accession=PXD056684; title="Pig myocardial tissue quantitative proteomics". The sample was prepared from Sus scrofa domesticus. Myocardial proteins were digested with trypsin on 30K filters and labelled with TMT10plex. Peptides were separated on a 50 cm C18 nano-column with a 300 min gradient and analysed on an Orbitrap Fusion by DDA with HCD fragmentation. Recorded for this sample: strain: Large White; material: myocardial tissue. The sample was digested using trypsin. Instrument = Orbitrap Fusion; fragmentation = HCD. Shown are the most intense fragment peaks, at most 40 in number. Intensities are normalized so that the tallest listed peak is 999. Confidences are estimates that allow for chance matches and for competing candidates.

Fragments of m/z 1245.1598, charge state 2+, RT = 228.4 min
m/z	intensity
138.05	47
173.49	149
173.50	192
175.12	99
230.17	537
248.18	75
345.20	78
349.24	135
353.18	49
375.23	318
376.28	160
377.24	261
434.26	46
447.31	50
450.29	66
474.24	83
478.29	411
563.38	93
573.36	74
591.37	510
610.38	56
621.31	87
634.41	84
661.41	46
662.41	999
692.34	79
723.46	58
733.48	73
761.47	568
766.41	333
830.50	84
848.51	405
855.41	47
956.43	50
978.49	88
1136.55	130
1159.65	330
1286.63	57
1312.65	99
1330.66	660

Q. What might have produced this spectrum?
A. (tmt)-FTLAVSPVDPPGTPDYIDVTR, almost certain

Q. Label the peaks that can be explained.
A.
175.12 → y1
230.17 → cleaved tag
349.24 → a1
353.18 → PPGT internal
375.23 → y3
377.24 → b1
450.29 → a2
478.29 → b2
563.38 → a3
573.36 → b3-H2O
591.37 → b3
634.41 → a4
662.41 → b4
733.48 → a5
761.47 → b5
766.41 → y6
830.50 → b6-H2O
848.51 → b6
978.49 → y8
1136.55 → y10
1159.65 → b9
1312.65 → y12-H2O
1330.66 → y12
Apparently also in the isolation window: (tmt)-DEFAYC(cam)LGC(cam)FC(cam)DLYAK(tmt)/2 at m/z 1245.58, with y1 376.28, y2 447.31, b2 474.24, y3 610.38, b3 621.31, b4 692.34, y4 723.46, b5 855.41